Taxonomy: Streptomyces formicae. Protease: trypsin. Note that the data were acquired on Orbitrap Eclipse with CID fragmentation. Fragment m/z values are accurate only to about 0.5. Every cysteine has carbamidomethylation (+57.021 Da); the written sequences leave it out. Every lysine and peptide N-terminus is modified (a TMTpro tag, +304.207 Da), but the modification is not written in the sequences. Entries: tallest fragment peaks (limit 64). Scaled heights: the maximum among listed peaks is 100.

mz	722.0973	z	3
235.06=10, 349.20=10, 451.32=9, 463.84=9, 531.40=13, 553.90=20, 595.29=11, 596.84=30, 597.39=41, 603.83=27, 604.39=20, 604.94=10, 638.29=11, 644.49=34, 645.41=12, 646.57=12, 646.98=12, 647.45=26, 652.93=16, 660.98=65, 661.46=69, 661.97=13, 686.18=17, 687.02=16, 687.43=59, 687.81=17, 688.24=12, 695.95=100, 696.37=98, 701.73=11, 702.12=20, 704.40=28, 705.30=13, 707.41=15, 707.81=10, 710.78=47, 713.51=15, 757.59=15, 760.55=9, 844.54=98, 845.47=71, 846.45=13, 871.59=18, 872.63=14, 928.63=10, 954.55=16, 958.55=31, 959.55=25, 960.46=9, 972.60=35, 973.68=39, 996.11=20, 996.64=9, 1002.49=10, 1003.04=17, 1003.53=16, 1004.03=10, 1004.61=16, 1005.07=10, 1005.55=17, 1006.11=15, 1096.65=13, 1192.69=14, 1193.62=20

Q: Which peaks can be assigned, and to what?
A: y8 = 844.54 | y9 +N = 958.55 | y11 +PH = 1192.69 | y11^2 = 596.84 | y12^2 +T = 647.45 | y13^2 +N = 704.40 | b2 +LI = 531.40 | b3 +L = 644.49 | b4 +L = 757.59 | b5 +N = 871.59 | b6 +T = 972.60 | b8^2 +PH = 603.83 | b9^2 +N = 660.98 | b3 iso1 = 645.41

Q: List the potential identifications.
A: LILLNTPHNPTGTVLTR (confidence 99%)